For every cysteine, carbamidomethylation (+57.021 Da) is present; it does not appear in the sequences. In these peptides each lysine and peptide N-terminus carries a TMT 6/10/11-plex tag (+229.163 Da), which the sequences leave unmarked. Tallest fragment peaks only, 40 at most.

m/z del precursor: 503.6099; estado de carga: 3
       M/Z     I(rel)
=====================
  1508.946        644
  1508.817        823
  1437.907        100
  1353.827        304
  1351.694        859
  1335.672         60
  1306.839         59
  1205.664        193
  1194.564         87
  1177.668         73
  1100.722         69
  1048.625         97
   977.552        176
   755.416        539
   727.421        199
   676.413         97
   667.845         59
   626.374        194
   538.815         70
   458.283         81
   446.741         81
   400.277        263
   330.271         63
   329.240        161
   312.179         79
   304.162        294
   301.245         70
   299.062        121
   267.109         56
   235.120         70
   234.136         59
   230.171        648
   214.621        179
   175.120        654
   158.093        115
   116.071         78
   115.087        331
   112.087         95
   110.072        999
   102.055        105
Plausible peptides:
1. TCEKVEER | 0.99
Formula: C57[13C]8H111N15[15N]2O21S
Calculated mass: 1507.8070 Da
Intensity explained: 35%
Bond coverage: 4 of 7
Observed mass: 1507.808 Da
Peak assignments: E immonium (102.055); R-NH3 immonium (112.087); y1-NH3 (158.093); y1 (175.120); intact tag (230.171); y2 (304.162); b5++ (538.815); b4 (977.552); a6 (1177.668); b6 (1205.664); precursor (1508.817)

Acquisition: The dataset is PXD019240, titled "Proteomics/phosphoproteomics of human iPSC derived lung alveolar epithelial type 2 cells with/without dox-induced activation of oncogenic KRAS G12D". Species of origin: Homo sapiens. Recorded for this sample: strain: iPSC line with NKX2-1 GFP and SFTPC tdTomato reporters; material: iPSC-derived alveolar epithelial type 2 cells; genotype: doxycycline-inducible KRAS G12D in AAVS1; extract: whole proteome; tmt mix: doxycycline vs vehicle. Proteins were cut into peptides with trypsin. Run on Q Exactive HF-X. Fragment m/z values are singly charged equivalents where a charge could be assigned, and as recorded otherwise.